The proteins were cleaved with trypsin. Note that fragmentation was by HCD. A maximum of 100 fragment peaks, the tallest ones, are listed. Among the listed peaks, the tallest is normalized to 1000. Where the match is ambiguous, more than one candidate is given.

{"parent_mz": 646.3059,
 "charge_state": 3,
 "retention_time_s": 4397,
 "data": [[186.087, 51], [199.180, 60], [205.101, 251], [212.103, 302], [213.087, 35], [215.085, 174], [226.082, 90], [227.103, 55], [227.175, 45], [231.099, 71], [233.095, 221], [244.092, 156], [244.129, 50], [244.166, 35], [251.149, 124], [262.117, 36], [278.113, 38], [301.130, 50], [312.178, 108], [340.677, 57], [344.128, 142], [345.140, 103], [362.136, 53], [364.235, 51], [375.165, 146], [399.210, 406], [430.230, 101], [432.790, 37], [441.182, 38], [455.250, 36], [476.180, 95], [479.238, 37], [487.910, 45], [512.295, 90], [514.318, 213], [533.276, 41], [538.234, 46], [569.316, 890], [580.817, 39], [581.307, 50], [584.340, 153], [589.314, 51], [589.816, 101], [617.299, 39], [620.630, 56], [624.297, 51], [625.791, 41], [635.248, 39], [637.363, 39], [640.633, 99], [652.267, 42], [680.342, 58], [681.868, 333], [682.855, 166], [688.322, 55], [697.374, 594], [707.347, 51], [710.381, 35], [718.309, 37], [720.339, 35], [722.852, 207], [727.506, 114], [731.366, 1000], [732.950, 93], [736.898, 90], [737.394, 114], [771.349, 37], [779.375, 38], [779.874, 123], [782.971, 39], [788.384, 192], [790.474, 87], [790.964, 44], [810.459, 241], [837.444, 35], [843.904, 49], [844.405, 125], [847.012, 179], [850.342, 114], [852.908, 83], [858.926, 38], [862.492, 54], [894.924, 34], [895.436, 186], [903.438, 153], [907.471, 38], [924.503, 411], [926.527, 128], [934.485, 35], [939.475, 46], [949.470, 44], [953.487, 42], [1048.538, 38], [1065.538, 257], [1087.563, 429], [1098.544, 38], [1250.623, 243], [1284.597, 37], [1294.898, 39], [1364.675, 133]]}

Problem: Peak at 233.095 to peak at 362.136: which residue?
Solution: Subtraction gives 129.041, which matches the residue mass of glutamine (Q) with deamidation (129.043).

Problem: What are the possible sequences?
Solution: MTQ[Deamidated]NPNYYNLQGISHR (99%)

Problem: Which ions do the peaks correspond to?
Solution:
| m/z | ion |
|---|---|
| 186.09 | internal QG |
| 205.10 | a2 |
| 212.10 | internal NP |
| 213.09 | internal TQ[Deamidated]-H2O |
| 215.09 | b2-H2O |
| 231.10 | internal TQ[Deamidated] |
| 233.10 | b2 |
| 244.09 | internal Q[Deamidated]N |
| 278.11 | internal NY |
| 312.18 | y2 |
| 340.68 | y6-NH3(2+) |
| 344.13 | b3-H2O |
| 345.14 | internal TQ[Deamidated]N |
| 362.14 | b3 |
| 375.17 | internal PNY |
| 399.21 | y3 |
| 476.18 | b4 |
| 512.30 | y4 |
| 569.32 | y5 |
| 617.30 | y10-NH3(2+) |
| 640.63 | parent-NH3(3+) |
| 680.34 | y6-NH3 |
| 697.37 | y6 |
| 722.85 | y12-NH3(2+) |
| 731.37 | y12(2+) |
| 779.38 | y13-H2O(2+) |
| 779.87 | y13-NH3(2+) |
| 788.38 | y13(2+) |
| 810.46 | y7 |
| 843.90 | y14-H2O(2+) |
| 850.34 | b7 |
| 852.91 | y14(2+) |
| 894.92 | y15-NH3(2+) |
| 903.44 | y15(2+) |
| 907.47 | y8-NH3 |
| 924.50 | y8 |
| 1087.56 | y9 |
| 1250.62 | y10 |
| 1364.68 | y11 |

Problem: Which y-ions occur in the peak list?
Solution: y2, y3, y4, y5, y6, y7, y8, y9, y10, y11, y12, y13, y14 and y15.

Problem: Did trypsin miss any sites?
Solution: Missed cleavages: none.

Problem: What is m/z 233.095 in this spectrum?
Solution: The peak at m/z 233.095 belongs to b2, i.e. the first 2 residues (MT), charge 1+.